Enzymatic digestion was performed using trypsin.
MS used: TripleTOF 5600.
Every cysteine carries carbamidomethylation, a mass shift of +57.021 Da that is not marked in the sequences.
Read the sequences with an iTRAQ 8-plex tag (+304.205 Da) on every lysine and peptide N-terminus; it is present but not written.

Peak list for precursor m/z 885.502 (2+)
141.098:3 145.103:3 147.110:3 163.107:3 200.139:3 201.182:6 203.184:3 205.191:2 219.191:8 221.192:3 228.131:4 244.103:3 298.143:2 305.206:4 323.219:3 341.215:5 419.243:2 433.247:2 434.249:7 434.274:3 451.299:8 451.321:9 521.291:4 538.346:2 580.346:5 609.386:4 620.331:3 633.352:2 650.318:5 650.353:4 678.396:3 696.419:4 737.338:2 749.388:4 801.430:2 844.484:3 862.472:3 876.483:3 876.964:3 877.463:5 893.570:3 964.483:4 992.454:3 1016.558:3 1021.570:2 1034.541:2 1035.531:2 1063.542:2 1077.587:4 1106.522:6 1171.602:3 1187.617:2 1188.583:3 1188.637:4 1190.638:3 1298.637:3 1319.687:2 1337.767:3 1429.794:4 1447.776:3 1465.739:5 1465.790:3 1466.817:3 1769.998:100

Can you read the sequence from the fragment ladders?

Precursor m/z 885.502 at 2+ works out to 1768.989 Da neutral mass.

b series (read from the N-terminus; start 1.007, a proton):
b1 434.249: +433.242 = E with the terminal +304.21
b2 521.291: +87.042 = S
b3 650.318: +129.027 = E
b4 749.388: +99.070 = V
b5 877.463: +128.075 = Q
b6 964.483: +87.020 = S
b7 1077.587: +113.104 = L/I
Gap from the last b ion to MH+ - H2O: 674.40 = a gap, left open

Putting the steps together: ESEVQSL[gap 674.40]. This is not a full sequence. Leu and Ile weigh the same, so both are written L.

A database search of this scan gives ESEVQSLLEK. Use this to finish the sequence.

674.40: LEK[iTRAQ8plex], 674.427 by calculation
Its calculated mass is 1769.003 Da, and the precursor gives 1768.989.

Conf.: 0.99
Annotation: 451.32 [y1], 580.35 [y2], 893.57 [y5], 434.25 [b1], 521.29 [b2], 650.32 [b3], 749.39 [b4], 877.46 [b5], 964.48 [b6], 1077.59 [b7], 1190.64 [b8], 1319.69 [b9], 876.48 [precursor-H2O++], 1770.00 [precursor]